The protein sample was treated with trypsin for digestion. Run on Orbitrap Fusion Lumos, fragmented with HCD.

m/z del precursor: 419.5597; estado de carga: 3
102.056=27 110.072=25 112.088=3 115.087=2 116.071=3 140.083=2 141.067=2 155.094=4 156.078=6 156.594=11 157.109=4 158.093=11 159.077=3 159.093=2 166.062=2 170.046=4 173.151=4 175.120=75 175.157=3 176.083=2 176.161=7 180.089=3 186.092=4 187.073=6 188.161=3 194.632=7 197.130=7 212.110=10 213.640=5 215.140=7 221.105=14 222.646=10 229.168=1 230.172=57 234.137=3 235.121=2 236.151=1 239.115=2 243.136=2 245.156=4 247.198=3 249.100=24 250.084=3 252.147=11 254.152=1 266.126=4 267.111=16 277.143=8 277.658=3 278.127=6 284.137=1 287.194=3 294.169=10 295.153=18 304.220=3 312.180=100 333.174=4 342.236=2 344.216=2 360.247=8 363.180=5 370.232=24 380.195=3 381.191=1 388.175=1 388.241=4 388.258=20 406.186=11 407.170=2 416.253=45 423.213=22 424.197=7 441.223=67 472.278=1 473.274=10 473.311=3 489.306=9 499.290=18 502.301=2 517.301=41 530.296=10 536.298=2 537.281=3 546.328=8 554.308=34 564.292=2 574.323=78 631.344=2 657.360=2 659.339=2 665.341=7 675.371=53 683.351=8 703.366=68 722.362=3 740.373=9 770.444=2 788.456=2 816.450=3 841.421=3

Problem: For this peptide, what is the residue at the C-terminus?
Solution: Arginine (R)

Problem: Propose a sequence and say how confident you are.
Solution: (tmt)-WTGEIEHR
Match confidence: 0.99
Also possible: nothing close

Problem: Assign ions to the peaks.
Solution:
175.120,y1
312.180,y2
156.594,y2(2+)
441.223,y3
554.308,y4
277.658,y4(2+)
683.351,y5
740.373,y6
841.421,y7
416.253,b1
517.301,b2
574.323,b3
703.366,b4
816.450,b5
157.109,y1-18
158.093,y1-17
294.169,y2-18
295.153,y2-17
423.213,y3-18
424.197,y3-17
212.110,y3-18(2+)
536.298,y4-18
537.281,y4-17
665.341,y5-18
333.174,y5-18(2+)
722.362,y6-18
499.290,b2-18
388.258,a1
489.306,a2
546.328,a3
675.371,a4
788.456,a5
141.067,int. TG-18
159.077,int. TG
187.073,int. GE
215.140,int. EI-28
239.115,int. EH-28
243.136,int. EI
249.100,int. EH-18
267.111,int. EH
380.195,int. IEH
102.056,imm E
110.072,imm H
112.088,imm R-17
159.093,imm W
230.172,whole tag

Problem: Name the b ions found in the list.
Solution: b1, b2, b3, b4 and b5.

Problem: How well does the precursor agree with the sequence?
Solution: By calculation the m/z is 419.5577, which means an error of +4.8 ppm.

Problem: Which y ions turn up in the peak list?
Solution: y1, y2, y3, y4, y5, y6 and y7.

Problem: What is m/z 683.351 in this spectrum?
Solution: m/z 683.351 is identified as y5, representing the last 5 residues (EIEHR), charge 1+.